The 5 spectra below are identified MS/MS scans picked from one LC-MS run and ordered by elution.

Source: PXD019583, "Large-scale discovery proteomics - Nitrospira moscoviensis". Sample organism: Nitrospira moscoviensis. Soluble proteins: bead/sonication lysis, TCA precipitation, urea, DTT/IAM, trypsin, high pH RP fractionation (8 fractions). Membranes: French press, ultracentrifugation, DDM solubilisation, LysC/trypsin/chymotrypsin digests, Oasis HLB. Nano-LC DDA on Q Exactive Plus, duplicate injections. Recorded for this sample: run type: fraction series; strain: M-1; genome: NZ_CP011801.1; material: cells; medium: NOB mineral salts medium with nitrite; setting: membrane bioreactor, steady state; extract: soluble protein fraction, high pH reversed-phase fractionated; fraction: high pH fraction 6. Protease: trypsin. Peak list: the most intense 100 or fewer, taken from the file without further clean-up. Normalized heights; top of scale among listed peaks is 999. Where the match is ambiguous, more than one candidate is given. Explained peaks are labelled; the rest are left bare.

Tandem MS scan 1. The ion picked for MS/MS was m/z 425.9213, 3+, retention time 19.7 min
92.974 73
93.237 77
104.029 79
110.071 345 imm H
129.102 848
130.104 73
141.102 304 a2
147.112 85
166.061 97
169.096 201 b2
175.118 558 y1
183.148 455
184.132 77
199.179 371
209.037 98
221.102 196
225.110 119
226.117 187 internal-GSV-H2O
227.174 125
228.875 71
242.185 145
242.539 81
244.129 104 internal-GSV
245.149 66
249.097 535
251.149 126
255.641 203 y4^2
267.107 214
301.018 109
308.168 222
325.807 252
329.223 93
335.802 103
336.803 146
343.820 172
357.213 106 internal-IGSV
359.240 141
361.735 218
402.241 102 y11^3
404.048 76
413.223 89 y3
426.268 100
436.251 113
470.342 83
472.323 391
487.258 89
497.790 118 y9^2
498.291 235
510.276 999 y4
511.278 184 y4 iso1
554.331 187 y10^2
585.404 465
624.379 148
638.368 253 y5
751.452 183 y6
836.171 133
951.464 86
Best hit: APIGSVLKPTHR
Match confidence: 0.99
Neutral mass: 1274.742 Da

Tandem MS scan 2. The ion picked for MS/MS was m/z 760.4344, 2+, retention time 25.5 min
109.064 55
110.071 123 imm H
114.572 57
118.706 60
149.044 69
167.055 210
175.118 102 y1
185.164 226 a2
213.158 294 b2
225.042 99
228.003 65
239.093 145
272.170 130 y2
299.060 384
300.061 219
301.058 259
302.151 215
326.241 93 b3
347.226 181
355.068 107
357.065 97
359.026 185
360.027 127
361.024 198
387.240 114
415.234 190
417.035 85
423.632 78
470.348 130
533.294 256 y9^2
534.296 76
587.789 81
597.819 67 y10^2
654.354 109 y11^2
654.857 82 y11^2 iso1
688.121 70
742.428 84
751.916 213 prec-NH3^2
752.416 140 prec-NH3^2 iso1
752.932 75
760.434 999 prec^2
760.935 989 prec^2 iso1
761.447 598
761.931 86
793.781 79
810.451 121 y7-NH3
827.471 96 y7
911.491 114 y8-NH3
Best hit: VIIEHTGQTLRPR
Match confidence: 0.99
Neutral mass: 1518.854 Da

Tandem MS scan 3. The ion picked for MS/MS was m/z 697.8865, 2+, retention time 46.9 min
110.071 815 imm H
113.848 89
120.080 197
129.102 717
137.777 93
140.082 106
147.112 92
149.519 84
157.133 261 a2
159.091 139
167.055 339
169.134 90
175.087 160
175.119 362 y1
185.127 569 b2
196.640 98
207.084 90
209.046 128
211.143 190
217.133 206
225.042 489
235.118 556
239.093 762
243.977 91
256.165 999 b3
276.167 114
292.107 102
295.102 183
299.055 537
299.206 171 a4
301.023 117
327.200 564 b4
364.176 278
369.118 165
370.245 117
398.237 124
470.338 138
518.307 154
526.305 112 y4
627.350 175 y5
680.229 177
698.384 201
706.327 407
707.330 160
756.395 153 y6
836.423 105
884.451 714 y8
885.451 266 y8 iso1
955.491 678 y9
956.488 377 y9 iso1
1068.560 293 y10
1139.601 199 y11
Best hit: ALAALAGAETTLHR
Match confidence: 0.99
Neutral mass: 1393.758 Da

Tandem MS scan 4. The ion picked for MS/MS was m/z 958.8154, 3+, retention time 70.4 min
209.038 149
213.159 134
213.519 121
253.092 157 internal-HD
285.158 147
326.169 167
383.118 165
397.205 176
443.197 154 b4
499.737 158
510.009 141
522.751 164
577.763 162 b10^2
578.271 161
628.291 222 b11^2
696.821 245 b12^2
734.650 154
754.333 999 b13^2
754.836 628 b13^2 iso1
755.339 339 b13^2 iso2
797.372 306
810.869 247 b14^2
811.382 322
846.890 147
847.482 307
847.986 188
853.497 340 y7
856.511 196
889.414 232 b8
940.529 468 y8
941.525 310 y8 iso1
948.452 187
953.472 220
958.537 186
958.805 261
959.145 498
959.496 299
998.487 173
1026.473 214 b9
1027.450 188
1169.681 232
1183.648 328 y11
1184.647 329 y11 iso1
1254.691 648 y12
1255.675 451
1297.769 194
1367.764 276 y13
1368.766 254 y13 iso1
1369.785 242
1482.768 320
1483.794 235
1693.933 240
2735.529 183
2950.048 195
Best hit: GNDRGELFHQTHDIAGSVSPALHLFR
Match confidence: 0.90
Neutral mass: 2873.424 Da

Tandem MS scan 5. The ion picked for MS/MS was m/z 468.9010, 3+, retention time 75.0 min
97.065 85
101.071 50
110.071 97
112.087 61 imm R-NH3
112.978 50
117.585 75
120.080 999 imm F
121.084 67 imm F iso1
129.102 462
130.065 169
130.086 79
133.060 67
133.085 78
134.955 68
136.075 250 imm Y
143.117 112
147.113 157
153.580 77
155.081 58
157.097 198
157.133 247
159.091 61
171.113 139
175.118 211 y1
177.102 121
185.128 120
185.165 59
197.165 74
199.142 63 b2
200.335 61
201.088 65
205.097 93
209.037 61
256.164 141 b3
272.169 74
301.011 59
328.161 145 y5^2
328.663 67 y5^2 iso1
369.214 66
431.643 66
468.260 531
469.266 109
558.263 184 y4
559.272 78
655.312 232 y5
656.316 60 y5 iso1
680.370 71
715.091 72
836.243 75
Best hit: VVGFEAFPGYYR
Match confidence: 0.90
Neutral mass: 1403.681 Da